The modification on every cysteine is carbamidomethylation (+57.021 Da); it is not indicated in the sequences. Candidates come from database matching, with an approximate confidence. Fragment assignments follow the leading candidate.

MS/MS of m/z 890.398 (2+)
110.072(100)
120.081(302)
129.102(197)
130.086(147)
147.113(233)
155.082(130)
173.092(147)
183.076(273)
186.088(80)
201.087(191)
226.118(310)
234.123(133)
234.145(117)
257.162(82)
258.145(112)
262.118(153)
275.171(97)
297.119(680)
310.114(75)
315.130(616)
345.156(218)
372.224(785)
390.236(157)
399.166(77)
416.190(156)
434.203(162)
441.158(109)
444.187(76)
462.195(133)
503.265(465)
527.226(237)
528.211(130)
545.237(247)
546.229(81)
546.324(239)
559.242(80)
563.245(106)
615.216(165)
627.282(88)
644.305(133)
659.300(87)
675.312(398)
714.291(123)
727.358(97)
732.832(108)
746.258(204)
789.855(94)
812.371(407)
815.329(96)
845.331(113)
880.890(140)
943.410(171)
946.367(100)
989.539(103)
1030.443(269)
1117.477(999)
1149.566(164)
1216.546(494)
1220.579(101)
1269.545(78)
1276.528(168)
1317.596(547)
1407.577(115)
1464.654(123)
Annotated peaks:
mz,ion
147.11,y1
275.17,y2
372.22,y3
503.27,y4
675.31,y6
812.37,y7
943.41,y8
1030.44,y9
1117.48,y10
559.24,y10^2+
1216.55,y11
1317.60,y12
659.30,y12^2+
1464.65,y13
732.83,y13^2+
789.86,y14^2+
201.09,b2
315.13,b3
462.20,b4
563.25,b5
1276.53,b12
1407.58,b13
129.10,y1-H2O
130.09,y1-NH3
257.16,y2-H2O
258.15,y2-NH3
183.08,b2-H2O
297.12,b3-H2O
444.19,b4-H2O
545.24,b5-H2O
644.31,b6-H2O
173.09,a2
434.20,a4
880.89,p-H2O^2+
186.09,internal AN
226.12,internal PQ
234.12,internal NF-CO
262.12,internal NF
310.11,internal HGD
441.16,internal MHGD
110.07,immonium H
120.08,immonium F
Rank 1: EANFTVSSMHGDMPQK picked at isotope +1
Probability correct: 0.90
Formula: C74H115N21O26S2; Theoretical neutral mass: 1777.7764 Da; Explained intensity: 78%

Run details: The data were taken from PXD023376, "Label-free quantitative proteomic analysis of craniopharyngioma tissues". This one is from Homo sapiens. Sample details: material: tumor tissue; clinical group: papillary craniopharyngioma. The peptides result from digestion with trypsin. Run on Q Exactive Plus, fragmented with HCD.